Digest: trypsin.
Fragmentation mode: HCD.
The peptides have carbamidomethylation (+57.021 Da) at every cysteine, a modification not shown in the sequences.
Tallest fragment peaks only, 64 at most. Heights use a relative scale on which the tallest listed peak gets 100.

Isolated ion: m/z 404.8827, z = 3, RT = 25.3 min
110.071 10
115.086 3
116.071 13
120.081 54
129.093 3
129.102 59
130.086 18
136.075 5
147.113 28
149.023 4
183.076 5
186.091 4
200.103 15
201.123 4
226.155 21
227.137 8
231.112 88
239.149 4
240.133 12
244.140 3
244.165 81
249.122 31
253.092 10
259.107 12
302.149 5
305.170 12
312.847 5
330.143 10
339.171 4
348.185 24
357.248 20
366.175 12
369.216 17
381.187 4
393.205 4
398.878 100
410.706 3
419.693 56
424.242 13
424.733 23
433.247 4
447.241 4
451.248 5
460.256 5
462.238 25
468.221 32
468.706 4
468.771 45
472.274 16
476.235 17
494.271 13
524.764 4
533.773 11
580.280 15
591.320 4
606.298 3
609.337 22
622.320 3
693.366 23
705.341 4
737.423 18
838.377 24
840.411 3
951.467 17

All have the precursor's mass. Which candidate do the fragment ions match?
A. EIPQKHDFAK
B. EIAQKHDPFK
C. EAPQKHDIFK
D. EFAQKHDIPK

The answer is D. Tally of matched b and y ions: 2 for A, 2 for B, 2 for C and 11 for D.

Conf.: very high, 99%
Annotated peaks: y1 147.113; y2 244.165; y3 357.248; y4 472.274; y5 609.337; y5++ 305.170; y6 737.423; y6++ 369.216; y7++ 433.247; y8++ 468.771; y8+++ 312.847; b9++ 533.773; y1-H2O 129.102; y1-NH3 130.086; y2-H2O 226.155; y2-NH3 227.137; y5-H2O 591.320; y7-H2O++ 424.242; y7-NH3++ 424.733; y8-NH3++ 460.256; b2-H2O 259.107; b3-H2O 330.143; b7-H2O 838.377; b7-H2O++ 419.693; b8-H2O 951.467; b8-H2O++ 476.235; b9-H2O++ 524.764; a2 249.122; prec-H2O+++ 398.878; internal AQ 200.103; internal HD 253.092; internal HDI 366.175; internal KHD 381.187; internal KHDI 494.271; imm(H) 110.071; imm(F) 120.081